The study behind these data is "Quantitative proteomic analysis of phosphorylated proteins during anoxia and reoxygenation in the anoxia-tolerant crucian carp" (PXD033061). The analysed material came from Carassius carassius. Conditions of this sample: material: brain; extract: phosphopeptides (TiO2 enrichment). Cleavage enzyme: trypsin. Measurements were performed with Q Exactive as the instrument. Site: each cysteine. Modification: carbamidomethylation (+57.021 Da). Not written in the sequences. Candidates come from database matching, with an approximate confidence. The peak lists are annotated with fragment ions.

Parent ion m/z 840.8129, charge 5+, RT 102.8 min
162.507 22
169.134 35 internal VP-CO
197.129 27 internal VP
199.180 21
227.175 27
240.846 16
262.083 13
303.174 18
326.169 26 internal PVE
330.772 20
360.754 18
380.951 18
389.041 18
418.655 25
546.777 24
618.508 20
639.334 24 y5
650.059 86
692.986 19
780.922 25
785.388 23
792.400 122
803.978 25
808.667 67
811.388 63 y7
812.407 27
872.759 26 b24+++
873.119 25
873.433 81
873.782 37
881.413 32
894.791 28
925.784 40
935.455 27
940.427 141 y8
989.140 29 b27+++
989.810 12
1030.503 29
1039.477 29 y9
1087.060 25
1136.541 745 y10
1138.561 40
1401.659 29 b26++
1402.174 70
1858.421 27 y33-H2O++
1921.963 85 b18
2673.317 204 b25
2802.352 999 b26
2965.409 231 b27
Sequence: SKGHGYIRPAHGGEDIFVHISDIEGEYVPVEGDEVTYK
Estimated probability: 90%
Modified residues: none | Chemical formula: C188H279N49O61 | Calculated monoisotopic mass: 4199.0236 Da | Intensity explained: 71% | Bonds covered: 10 of 37 | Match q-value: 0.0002 | Precursor neutral mass: 4199.028 Da | Order taken from the database: S1-V18, H19-E24, G32-D33, E34-K38